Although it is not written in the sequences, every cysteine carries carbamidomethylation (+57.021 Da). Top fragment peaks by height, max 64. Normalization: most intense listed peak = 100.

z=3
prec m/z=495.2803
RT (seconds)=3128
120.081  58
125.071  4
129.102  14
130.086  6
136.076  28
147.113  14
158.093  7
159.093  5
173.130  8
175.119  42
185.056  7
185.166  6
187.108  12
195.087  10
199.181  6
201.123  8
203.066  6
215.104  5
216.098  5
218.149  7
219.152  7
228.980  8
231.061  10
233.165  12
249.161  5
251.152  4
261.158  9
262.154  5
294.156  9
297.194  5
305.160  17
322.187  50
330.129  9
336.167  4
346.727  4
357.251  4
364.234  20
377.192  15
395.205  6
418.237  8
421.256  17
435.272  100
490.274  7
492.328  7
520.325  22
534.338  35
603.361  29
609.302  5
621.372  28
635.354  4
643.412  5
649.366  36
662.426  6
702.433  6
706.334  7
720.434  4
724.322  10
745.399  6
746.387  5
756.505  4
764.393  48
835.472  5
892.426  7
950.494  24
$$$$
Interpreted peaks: 175.119 [y1 +R] | 322.187 [y2 +F] | 435.272 [y3 +I] | 534.338 [y4 +V] | 649.366 [y5 +D] | 764.393 [y6 +D] | 364.234 [b3 +IIH] | 421.256 [b4 +G] | 520.325 [b5 +V] | 621.372 [b6 +T] | 720.434 [b7 +V] | 835.472 [b8 +D] | 418.237 [b8^2+] | 950.494 [b9 +D] | 158.093 [y1-17] | 305.160 [y2-17] | 746.387 [y6-18] | 603.361 [b6-18] | 702.433 [b7-18] | 199.181 [a2] | 492.328 [a5] | 173.130 [internal VT-28] | 187.108 [internal VD-28] | 195.087 [internal HG] | 201.123 [internal VT] | 203.066 [internal DD-28] | 215.104 [internal VD] | 231.061 [internal DD] | 233.165 [internal IF-28] | 251.152 [internal IH] | 261.158 [internal IF] | 294.156 [internal HGV] | 330.129 [internal VDD] | 395.205 [internal HGVT] | 120.081 [Imm-F]
Call: IIHGVTVDDVIFR
Confidence: confident
Not ruled out: none close
Modifications: none | Theoretical neutral mass: 1482.8195 Da | Precursor mass error: -0.3 ppm | Cleavages seen: 10 of 12 | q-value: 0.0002

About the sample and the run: Cleavage enzyme: trypsin. These are HCD spectra acquired on Orbitrap Exploris 480.